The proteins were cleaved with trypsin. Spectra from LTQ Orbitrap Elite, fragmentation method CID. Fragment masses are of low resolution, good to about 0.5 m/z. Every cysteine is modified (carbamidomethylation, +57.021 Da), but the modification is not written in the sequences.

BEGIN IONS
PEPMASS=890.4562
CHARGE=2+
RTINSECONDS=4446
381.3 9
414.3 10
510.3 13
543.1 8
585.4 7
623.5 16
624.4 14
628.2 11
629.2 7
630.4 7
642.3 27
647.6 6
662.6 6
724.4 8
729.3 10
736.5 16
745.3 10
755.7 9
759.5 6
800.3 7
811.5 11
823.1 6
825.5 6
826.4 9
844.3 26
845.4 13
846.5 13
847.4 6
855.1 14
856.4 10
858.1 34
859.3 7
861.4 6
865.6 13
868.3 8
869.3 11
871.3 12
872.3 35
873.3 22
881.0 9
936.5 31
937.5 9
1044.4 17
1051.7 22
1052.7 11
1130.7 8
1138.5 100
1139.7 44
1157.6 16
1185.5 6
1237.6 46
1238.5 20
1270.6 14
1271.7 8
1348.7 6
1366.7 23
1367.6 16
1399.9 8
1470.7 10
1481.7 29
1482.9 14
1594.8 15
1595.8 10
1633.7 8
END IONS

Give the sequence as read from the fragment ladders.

The uncharged mass of the precursor at m/z 890.4562 (2+) is 1778.898 Da.

Take water plus a proton (19.018) as the start and read the y series from the C-terminus:
y 381.3: +362.3 = a gap that this step does not resolve
y 510.3: +129.0 = E
y 736.5: +226.2 = possibly E + P, or L/I + L/I (order not shown)
y 936.5: +200.0 = possibly A + E, or L/I + S, or T + V (order not shown)
y 1138.5: +202.0 = possibly A + M, or D + S, or T + T (order not shown)
y 1237.6: +99.1 = V
y 1366.7: +129.1 = E
y 1481.7: +115.0 = D
y 1594.8: +113.1 = L/I
Beyond the last y ion, up to the whole peptide (MH+): 185.1 = possibly A + N, or G + K/Q (order not shown)

Reading from the N-terminal end, the b series starts at a proton (1.007):
b 414.3: +413.3 = a gap that this step does not resolve
b 543.1: +128.8 = E
b 642.3: +99.2 = V
b 729.3: +87.0 = S
b 844.3: +115.0 = D
b 1044.4: +200.1 = possibly A + E, or L/I + S, or T + V (order not shown)
b 1157.6: +113.2 = L/I
b 1270.6: +113.0 = L/I
b 1470.7: +200.1 = possibly A + E, or L/I + S, or T + V (order not shown)
b 1633.7: +163.0 = Y
Gap between the last b ion and the whole peptide (MH+, less water): 128.2 = K/Q

From b 1470.7, y 381.3 and the neutral mass: 71.1 = A

Combined: <gap 185.1>LDEVSD<gap 200.1>LLEAY(K/Q). These steps give only the mass of each gap. Mass does not tell L from I, so L stands for either.

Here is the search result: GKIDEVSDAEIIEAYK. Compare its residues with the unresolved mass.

185.1: GK, 185.116 by calculation
200.1: AE, 200.080 by calculation
The whole peptide comes to 1778.894 Da, against 1778.898 measured.

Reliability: 99%
Peaks accounted for: 381.3 = y3, 414.3 = b4, 510.3 = y4, 543.1 = b5, 642.3 = b6, 729.3 = b7, 736.5 = y6, 826.4 = b8-H2O, 844.3 = b8, 845.4 = b8 isotope, 936.5 = y8, 937.5 = y8 isotope, 1044.4 = b10, 1138.5 = y10, 1157.6 = b11, 1237.6 = y11, 1238.5 = y11 isotope, 1270.6 = b12, 1271.7 = b12 isotope, 1348.7 = y12-H2O, 1366.7 = y12, 1367.6 = y12 isotope, 1470.7 = b14, 1481.7 = y13, 1482.9 = y13 isotope, 1594.8 = y14, 1595.8 = y14 isotope, 1633.7 = b15